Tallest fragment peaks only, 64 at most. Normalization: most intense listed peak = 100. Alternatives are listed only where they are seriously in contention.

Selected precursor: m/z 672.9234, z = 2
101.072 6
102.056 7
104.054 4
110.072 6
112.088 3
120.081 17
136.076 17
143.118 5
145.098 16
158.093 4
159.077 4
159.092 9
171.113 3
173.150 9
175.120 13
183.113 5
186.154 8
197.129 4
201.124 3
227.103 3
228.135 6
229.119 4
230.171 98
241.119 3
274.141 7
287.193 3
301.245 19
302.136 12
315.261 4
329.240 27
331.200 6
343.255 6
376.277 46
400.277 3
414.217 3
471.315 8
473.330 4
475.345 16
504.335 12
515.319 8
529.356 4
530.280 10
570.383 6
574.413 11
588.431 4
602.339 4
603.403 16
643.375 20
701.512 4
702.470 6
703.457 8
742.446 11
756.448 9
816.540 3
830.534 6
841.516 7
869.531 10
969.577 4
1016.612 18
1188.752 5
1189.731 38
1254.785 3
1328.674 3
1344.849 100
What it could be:
1) (+229.16)-VWQVVQK(+229.16) (very strong, 99%)
Mods: a TMT 6/10/11-plex tag on the N-terminus and a TMT 6/10/11-plex tag on K7; Formula: C58[13C]8H107N13[15N]2O14; Monoisotopic mass: 1343.8331 Da; Share of listed intensity explained: 55%; Bond coverage: 6 of 6; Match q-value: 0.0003
Peak identities:
101.07,imm. Q
159.09,imm. W
230.17,whole tag
301.25,a1
329.24,b1
376.28,y1
414.22,int WQV
504.34,y2
515.32,b2
603.40,y3
643.38,b3
702.47,y4
742.45,b4
830.53,y5
841.52,b5
969.58,b6
1016.61,y6
1344.85,parent

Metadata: The material is from Cupriavidus necator H16. Experimental condition: strain: H16; material: cells. The proteins had been digested by trypsin. Instrument for these spectra: Q Exactive. Charge deconvolution was applied to those fragments whose charge was readable.